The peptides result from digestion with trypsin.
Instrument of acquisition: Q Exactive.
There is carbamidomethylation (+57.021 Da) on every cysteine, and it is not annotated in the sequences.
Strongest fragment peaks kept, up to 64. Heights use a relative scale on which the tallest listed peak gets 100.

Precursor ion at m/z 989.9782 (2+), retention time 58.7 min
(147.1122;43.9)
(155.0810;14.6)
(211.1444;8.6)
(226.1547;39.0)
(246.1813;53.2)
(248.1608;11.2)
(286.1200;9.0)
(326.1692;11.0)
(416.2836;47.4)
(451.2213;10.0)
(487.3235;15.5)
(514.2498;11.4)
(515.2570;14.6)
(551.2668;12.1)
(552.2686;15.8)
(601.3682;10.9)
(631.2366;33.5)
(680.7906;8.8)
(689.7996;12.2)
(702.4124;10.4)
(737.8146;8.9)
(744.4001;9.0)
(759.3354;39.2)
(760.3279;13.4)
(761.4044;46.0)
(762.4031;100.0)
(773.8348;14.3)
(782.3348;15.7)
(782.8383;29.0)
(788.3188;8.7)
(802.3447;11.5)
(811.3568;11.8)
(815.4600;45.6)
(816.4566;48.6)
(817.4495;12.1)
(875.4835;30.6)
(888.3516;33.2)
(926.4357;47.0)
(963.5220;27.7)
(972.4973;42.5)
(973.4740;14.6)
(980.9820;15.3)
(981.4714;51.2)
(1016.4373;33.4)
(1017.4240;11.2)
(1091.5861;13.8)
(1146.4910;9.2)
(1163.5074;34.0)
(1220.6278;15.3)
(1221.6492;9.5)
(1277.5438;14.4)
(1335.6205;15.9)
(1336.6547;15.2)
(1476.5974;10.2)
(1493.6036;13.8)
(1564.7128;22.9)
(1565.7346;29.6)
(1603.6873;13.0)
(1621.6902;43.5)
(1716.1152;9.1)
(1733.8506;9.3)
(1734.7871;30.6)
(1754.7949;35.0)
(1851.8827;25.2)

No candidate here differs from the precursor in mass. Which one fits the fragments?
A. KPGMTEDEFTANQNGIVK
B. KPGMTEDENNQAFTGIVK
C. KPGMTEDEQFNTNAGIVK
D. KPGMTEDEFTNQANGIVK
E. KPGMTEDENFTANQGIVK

It is C, KPGMTEDEQFNTNAGIVK. Matched fragment ions of the b and y series: 10 for A, 10 for B, 19 for C, 12 for D and 10 for E.

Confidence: confident
Matched peaks: y(1) (147.1122), PG internal (155.0810), b(2) (226.1547), y(2) (246.1813), PGM internal (286.1200), y(4) (416.2836), y(5) (487.3235), b(5) (515.2570), y(6) (601.3682), PGMTED internal (631.2366), b(12)-H2O^2 (680.7906), b(12)^2 (689.7996), y(7) (702.4124), b(13)-H2O^2 (737.8146), b(7) (759.3354), b(14)-NH3^2 (773.8348), b(14)^2 (782.3348), b(14)^2+i (782.8383), b(15)-NH3^2 (802.3447), y(8) (816.4566), y(9) (963.5220), p-H2O^2 (980.9820), p-NH3^2 (981.4714), b(9) (1016.4373), y(10) (1091.5861), b(10)-NH3 (1146.4910), b(10) (1163.5074), y(11) (1220.6278), b(11) (1277.5438), y(14) (1565.7346), b(15)-NH3 (1603.6873)